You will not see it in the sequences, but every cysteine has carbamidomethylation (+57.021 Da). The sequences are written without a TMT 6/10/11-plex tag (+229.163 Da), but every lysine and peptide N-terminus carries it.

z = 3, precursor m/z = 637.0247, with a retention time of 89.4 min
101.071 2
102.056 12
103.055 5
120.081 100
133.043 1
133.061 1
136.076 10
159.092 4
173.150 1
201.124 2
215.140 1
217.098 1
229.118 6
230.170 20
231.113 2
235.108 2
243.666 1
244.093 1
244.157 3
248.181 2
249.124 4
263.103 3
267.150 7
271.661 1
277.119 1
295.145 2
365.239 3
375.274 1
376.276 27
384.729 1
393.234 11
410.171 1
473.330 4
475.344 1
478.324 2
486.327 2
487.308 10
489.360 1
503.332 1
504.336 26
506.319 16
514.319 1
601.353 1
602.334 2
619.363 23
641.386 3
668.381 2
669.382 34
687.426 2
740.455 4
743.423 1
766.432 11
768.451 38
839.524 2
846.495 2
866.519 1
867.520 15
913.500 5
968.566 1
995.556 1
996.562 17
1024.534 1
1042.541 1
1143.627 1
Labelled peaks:
y1 376.276
y2 504.336
y3 619.363
y4 766.432
y5 913.500
y6 1042.541
b1 393.234
b2 506.319
b3 669.382
b4 768.451
b5 867.520
b6 996.562
b7 1143.627
y2-H2O 486.327
y2-NH3 487.308
y2-NH3++ 244.157
y3-H2O 601.353
y3-NH3 602.334
y6-H2O 1024.534
a1 365.239
a2 478.324
a3 641.386
a4 740.455
a5 839.524
a6 968.566
int. VE-CO 201.124
int. VE 229.118
int. FD-CO 235.108
int. DQ 244.093
int. EF-CO 249.124
int. FD 263.103
int. FF-CO 267.150
int. EF 277.119
int. FF 295.145
int. FFD 410.171
imm. Q 101.071
imm. E 102.056
imm. F 120.081
imm. Y 136.076
cleaved tag 230.170
Match: YIYVVEFFDQK [almost certain]
Theoretical neutral mass: 1908.0439 Da
Precursor mass error: +4.4 ppm
Intensity explained: 91%
Bond coverage: 10 of 10
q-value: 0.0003
Source protein: Paraoxonase (LOC100710431, I3J3S6)
Order not shown by the fragments: none

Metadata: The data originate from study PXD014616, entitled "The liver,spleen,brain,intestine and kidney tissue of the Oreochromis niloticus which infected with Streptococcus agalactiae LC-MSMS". Source organism: Oreochromis niloticus niloticus. Recorded for this sample: fraction: 5. Enzyme: trypsin. Fragment spectra were generated by HCD and measured on Q Exactive.